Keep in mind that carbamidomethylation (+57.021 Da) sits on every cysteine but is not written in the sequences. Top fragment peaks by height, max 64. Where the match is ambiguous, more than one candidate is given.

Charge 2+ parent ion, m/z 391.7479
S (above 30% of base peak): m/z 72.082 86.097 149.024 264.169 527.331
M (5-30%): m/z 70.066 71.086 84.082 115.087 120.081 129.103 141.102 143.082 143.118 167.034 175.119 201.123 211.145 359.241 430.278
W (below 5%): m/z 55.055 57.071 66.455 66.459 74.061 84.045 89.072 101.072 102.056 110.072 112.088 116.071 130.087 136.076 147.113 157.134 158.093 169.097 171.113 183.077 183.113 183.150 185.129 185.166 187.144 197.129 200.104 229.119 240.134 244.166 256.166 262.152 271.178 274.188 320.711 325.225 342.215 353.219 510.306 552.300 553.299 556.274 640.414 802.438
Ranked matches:
  AALPAAIR [firm]
Chemical formula: C35H63N11O9
Theoretical neutral mass: 781.4810 Da
Share of listed intensity explained: 61%
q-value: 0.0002
Neutral mass: 781.481 Da
Residues the ladder does not order: A6-I7
Labelled peaks: 70.066 is immonium P, 86.097 is immonium L/I, 112.088 is immonium R-NH3, 115.087 is a2, 141.102 is internal PA-CO, 143.082 is b2, 157.134 is internal AL-CO, 158.093 is y1-NH3, 169.097 is internal PA, 175.119 is y1, 183.150 is internal LP-CO, 185.129 is internal AL, 211.145 is internal LP, 240.134 is internal PAA, 256.166 is b3, 264.169 is y5 2+, 271.178 is y2-NH3, 320.711 is y6 2+, 325.225 is a4, 342.215 is y3-NH3, 353.219 is b4, 359.241 is y3, 430.278 is y4, 510.306 is y5-NH3, 527.331 is y5, 640.414 is y6

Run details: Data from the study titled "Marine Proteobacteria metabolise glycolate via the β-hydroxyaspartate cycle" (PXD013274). Species sampled: Paracoccus denitrificans PD1222. The sample: strain: PD1222; material: cells; time: mid-exponential phase; extract: SDS lysate, tryptic peptides (SP3). The protease here was trypsin. Spectra from Q Exactive.